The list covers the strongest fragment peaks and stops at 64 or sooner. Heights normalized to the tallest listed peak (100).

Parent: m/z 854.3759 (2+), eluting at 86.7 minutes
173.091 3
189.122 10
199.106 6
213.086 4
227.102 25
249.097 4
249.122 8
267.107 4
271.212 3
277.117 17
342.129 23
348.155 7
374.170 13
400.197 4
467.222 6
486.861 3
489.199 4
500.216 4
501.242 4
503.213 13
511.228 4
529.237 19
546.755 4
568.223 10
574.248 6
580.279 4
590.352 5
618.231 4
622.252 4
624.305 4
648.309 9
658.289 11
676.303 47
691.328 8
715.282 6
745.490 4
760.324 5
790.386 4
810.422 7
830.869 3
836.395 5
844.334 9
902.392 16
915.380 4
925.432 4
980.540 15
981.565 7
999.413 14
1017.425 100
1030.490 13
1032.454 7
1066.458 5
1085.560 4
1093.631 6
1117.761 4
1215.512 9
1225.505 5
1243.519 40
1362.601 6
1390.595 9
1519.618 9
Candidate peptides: {"ERNEFPEDPEFEAV": 0.99}
Modifications: none
Theoretical neutral mass: 1706.7424 Da
Mass error: -3.0 ppm
Explained intensity: 75%
Bond coverage: 8 of 13
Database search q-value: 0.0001
Taxon: Homo sapiens
Measured neutral mass: 1706.737 Da
Order not shown by the fragments: E1-N3, P6-E7, P9-E10, A13-V14
Peak annotations: 189.122 y2; 199.106 int(PE-CO); 213.086 int(DP); 227.102 int(PE); 249.122 int(EF-CO); 277.117 int(EF); 342.129 int(PED); 348.155 int(FEA); 374.170 int(EFP); 400.197 b3; 489.199 int(FPED); 500.216 b8-H2O++; 501.242 a4; 503.213 int(EFPE); 511.228 b4-H2O; 529.237 b4; 568.223 int(PEDPE); 574.248 int(PEFEA); 648.309 a5; 658.289 b5-H2O; 676.303 b5; 691.328 y6; 760.324 b12++; 902.392 b7; 999.413 b8-H2O; 1017.425 b8; 1032.454 y9; 1225.505 b10-H2O; 1243.519 b10; 1362.601 a11; 1390.595 b11; 1519.618 b12

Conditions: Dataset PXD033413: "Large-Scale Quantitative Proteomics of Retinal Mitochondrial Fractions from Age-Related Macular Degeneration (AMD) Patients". Species sampled: Homo sapiens. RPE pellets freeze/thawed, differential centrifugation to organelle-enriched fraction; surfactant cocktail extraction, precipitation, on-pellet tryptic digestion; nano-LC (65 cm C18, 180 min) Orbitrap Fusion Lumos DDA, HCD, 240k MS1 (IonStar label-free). Peptides were produced with trypsin as the protease. Source instrument: Orbitrap Fusion Lumos.